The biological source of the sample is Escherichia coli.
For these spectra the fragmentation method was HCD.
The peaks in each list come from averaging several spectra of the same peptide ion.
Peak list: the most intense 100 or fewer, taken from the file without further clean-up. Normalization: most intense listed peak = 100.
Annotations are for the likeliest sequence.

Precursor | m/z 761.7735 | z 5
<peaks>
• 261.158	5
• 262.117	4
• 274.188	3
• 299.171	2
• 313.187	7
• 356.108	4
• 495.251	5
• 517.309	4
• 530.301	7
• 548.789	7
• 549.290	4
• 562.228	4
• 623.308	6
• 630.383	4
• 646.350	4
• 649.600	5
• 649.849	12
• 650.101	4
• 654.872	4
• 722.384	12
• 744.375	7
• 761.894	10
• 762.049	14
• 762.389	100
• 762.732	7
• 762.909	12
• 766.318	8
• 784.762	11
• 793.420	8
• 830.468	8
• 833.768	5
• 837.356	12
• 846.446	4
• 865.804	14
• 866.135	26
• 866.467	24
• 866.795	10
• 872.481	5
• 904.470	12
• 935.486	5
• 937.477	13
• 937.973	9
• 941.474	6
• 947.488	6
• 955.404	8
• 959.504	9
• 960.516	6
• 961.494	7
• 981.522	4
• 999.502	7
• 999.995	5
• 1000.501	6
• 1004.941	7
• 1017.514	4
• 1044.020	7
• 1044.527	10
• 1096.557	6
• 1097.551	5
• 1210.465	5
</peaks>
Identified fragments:
y2: 261.16
y6: 646.35
y8: 830.47
y9: 959.50
y10: 1096.56
y10++: 548.79
y12++: 654.87
y19+++: 722.38
y23+++: 865.80
b4: 562.23
b6: 766.32
b7: 837.36
b10: 1210.47
y18-H2O++: 1017.51
internal QGL: 299.17
internal LAQ: 313.19
y10++ M+1: 549.29
y23+++ M+1: 866.14
y23+++ M+2: 866.47
y23+++ M+3: 866.80
y9 M+1: 960.52
y10 M+1: 1097.55
Ranked matches:
1. EREM[+15.9949]FGAEEDPFSVLTERELDVLHELAQGLSNK: 0.90
Modifications: oxidation on M4
Calculated mass: 3803.8312 Da
Intensity explained: 34%
Bond coverage: 11 of 32
Protein's organism: Escherichia coli
Order not shown by the fragments: E1-M4, F5-G6, E8-D10, P11-V14, L15-D21, V22-L23, L26-A27, Q28-S31, N32-K33